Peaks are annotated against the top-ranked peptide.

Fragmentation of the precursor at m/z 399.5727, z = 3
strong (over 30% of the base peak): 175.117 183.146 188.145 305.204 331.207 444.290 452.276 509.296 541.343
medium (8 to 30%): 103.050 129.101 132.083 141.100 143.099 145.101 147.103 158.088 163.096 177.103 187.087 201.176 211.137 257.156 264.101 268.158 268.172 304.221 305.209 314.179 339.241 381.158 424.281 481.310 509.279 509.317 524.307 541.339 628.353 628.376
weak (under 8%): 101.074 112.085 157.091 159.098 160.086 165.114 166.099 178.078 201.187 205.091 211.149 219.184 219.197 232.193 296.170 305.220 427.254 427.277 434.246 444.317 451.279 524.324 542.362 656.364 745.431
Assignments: [(175.117, "y1 +R"), (331.207, "y3 +GV"), (444.290, "y4 +L"), (541.343, "y5 +P"), (745.431, "y7 +GF"), (452.276, "b1 +[iTRAQ8plex]-F"), (509.296, "b2 +G"), (656.364, "b3 +F"), (257.156, "y2-NH3"), (314.179, "y3-NH3"), (524.307, "y5-NH3"), (424.281, "a1"), (481.310, "a2"), (628.376, "a3"), (112.085, "imm. R-NH3"), (305.209, "intact tag")]
Best hit: [iTRAQ8plex]-FGFPLGVR
Posterior probability: 0.99
Formula: C51[13C]7H89N14[15N]O12 | Calculated monoisotopic mass: 1195.7020 Da | Precursor mass error: -4.8 ppm | Source protein: Metal-dependent carboxypeptidase (TEU_02665, A0A097QS83) | Position in protein: 223-230 | Taxon: Thermococcus eurythermalis | Residues the ladder does not order: G6-V7

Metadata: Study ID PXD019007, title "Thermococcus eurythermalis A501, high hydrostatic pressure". The sample is from Thermococcus eurythermalis. Proteins were digested with trypsin. Instrument for these spectra: TripleTOF 5600.